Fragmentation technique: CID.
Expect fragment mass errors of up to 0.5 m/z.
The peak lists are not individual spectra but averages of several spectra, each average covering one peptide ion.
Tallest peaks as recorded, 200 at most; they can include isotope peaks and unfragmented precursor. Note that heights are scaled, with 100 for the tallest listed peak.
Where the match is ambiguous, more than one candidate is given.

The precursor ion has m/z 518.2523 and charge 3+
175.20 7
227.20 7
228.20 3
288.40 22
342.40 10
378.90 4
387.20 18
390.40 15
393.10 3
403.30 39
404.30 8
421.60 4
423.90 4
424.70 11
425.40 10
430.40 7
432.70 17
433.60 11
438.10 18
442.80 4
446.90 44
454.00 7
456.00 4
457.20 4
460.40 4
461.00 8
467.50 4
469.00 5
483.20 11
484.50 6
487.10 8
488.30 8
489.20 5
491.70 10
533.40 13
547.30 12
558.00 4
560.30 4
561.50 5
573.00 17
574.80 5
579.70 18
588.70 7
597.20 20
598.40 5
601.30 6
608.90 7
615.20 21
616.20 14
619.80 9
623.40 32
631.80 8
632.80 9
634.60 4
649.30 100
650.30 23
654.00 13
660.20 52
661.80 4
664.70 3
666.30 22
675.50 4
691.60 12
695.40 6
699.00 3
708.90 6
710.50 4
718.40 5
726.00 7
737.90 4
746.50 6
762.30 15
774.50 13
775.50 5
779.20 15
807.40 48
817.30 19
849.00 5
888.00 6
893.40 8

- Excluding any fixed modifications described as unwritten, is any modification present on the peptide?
  Yes. Modification(s): oxidation on M3.

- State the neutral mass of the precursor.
  1551.735 Da [(m/z − 1.00728) × 3].

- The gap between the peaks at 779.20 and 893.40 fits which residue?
  The gap equals 114.20 and corresponds to asparagine (N), which has a residue mass of 114.04.

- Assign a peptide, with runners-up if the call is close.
  QFM[+15.9949]NELNSGLDLR (99%)

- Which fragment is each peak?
  y1 175.20, y2 288.40, y3 403.30, y6 660.20, y7 774.50, b5 666.30, b6 779.20, b6^2 390.40, b7 893.40, b7^2 446.90, b5-17 649.30, y3 13C 404.30, b5-17 13C 650.30, y7 13C 775.50

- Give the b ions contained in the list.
  b5, b6 and b7.

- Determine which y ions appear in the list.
  y1, y2, y3, y6 and y7.

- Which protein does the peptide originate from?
  Cytidine deaminase (cdd, P0ABF6), residues 134 to 146.